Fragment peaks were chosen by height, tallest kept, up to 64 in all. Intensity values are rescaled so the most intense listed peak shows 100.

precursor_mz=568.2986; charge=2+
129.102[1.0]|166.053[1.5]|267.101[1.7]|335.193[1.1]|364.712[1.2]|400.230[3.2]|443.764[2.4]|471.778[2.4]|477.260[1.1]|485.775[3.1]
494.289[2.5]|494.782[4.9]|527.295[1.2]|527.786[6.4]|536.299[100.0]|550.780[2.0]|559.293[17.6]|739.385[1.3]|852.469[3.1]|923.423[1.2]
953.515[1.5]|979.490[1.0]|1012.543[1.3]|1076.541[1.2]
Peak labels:
166.053 → y1 +M(+15.99)
267.101 → y2 +T
979.490 → y8
335.193 → b5++
485.775 → b8++ +SLT
739.385 → b6-NH3
852.469 → b7-NH3
953.515 → b8-NH3
477.260 → b8-NH3++
536.299 → precursor-CH4SO++
559.293 → precursor-H2O++
Peptide: RENIRSLTM(+15.99)
Certainty: fairly confident, 90%
Also possible: RTPSRASLTM(+15.99) (doubtful, 10%)
Modified residues: oxidation on M9
Molecular formula: C45H82N16O16S
Precursor mass error: +1.0 ppm
Matched intensity: 81%
Cleavages seen: 4 of 8
Source protein: Septin-10 (SEPTIN10, Q9P0V9)
Position in protein: 35-43
Species: Homo sapiens
Residues the ladder does not order: E2-R5, S6-L7

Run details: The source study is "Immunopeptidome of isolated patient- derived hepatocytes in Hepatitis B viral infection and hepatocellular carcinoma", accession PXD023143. Organism: Homo sapiens. The peptides went into the measurement without being digested by a protease. Fragment spectra were generated by HCD and measured on Orbitrap Fusion Lumos.